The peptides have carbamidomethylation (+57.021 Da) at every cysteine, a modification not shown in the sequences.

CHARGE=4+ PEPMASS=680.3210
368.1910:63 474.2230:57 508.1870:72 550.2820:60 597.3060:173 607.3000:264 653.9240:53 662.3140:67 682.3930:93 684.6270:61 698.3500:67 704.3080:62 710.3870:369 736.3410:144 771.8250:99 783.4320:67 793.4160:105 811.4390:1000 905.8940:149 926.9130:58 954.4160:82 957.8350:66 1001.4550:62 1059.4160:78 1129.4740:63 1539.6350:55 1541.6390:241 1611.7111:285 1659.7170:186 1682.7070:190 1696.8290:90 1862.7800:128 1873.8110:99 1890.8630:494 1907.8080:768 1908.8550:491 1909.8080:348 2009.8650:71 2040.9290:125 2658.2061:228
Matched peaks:
- y6, 550.2820
- y7 +G, 607.3000
- y8 +E, 736.3410
- y17, 1682.7070
- y19^2+ +GA, 905.8940
- y20 +P, 1907.8080
- y20^2+, 954.4160
- b6, 597.3060
- b7 +L, 710.3870
- b8 +T, 811.4390
- b8-H2O, 793.4160
- b19-NH3^2+, 926.9130
- a7, 682.3930
- int PGAAA, 368.1910
ID: ANRPSALTPGAAAPEAQVNIEGTGASSK, carrying an iron(III) ion in place of three protons (+52.911 Da) at an undetermined site
Confidence in the match: uncertain
Measured neutral mass: 2717.255 Da

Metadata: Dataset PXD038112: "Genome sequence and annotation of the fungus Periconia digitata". Organism of origin: Periconia digitata. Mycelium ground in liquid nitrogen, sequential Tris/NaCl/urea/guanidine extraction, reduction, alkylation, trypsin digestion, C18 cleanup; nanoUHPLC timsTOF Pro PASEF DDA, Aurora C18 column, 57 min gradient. Recorded for this sample: strain: Y3 (CNCM I-4278); material: mycelium. The proteins were cleaved with trypsin. Acquisition instrument: timsTOF Pro.